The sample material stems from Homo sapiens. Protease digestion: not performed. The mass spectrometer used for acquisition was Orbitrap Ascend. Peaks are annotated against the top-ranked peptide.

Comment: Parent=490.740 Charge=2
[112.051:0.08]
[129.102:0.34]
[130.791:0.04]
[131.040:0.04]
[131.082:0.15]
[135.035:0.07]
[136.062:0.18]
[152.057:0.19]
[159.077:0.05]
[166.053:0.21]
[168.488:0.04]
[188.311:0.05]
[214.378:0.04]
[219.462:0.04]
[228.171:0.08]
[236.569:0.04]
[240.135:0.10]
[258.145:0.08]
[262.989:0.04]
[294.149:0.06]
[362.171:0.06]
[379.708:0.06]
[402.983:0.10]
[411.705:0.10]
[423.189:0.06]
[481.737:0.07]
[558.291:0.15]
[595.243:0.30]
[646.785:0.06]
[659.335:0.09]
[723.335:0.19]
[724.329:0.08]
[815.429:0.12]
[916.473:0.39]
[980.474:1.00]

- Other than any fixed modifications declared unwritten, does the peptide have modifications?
  Yes, the peptide bears oxidation on M9.

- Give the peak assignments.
  166.053	y(1) +M[+15.9949]
294.149	y(2) +K
423.189	y(3) +E
595.243	y(5) +GD
723.335	y(6) +K
362.171	y(6)++
411.705	y(7)++ +V
159.077	b(2) +SA
258.145	b(3) +V
558.291	b(6) +KGD
815.429	b(8) +EK
659.335	y(6)-CH4SO
379.708	y(7)-CH4SO++
240.135	b(3)-H2O
131.082	a(2)
481.737	prec-H2O++
980.474	prec

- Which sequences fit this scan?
  SAVKGDEKM[+15.9949]
Match probability: 0.99
Could also be: none in contention

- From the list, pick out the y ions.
  y1, y2, y3, y5, y6 and y7.

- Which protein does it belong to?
  Nuclear inhibitor of protein phosphatase 1 (PPP1R8, Q12972), residues 135 to 143.

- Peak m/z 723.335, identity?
  m/z: 723.335 | Ion: y(6) | Description: the last 6 residues (KGDEKM), charge 1+